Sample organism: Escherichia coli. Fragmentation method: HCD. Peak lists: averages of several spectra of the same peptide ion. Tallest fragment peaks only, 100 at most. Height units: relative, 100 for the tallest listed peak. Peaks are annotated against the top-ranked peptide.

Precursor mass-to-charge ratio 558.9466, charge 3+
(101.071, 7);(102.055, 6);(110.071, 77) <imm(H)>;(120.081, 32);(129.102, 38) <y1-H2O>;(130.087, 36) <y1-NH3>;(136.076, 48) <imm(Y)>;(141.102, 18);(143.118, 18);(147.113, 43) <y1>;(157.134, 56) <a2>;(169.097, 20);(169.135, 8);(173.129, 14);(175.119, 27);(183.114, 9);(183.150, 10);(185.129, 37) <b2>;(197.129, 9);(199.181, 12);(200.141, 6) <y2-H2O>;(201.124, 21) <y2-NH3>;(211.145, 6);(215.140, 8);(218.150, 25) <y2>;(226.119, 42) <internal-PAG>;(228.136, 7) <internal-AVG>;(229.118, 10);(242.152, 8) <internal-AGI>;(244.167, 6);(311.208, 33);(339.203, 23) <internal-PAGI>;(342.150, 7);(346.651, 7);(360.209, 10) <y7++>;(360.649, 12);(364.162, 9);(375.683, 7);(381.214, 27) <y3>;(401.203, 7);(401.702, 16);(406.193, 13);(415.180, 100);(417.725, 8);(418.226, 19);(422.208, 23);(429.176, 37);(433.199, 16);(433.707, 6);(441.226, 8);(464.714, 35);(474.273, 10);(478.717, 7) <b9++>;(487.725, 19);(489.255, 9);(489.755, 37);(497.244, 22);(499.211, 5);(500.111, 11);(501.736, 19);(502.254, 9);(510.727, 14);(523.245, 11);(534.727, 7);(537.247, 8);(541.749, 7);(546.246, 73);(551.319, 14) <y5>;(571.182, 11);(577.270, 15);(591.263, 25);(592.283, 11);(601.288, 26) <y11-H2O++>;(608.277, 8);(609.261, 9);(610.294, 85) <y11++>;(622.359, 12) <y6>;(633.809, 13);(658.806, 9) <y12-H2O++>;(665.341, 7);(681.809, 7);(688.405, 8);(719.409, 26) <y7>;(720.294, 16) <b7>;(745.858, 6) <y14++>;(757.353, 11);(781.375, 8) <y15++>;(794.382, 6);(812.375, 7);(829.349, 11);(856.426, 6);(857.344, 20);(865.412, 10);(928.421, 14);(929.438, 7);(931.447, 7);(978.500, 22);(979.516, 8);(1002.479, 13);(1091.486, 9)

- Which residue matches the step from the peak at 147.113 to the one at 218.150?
  The gap equals 71.037 and corresponds to alanine (A), which has a residue mass of 71.037.

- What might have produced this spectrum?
  LAVGDPEHVPAGIYAK + a potassium ion in place of a proton (+37.956 Da) (site open) (prob. 99%)

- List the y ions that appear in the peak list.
  y1, y2, y3, y5, y6, y7, y11, y14 and y15.

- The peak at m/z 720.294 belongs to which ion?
  At m/z 720.294: b7, corresponding to the first 7 residues (LAVGDPE), charge 1+.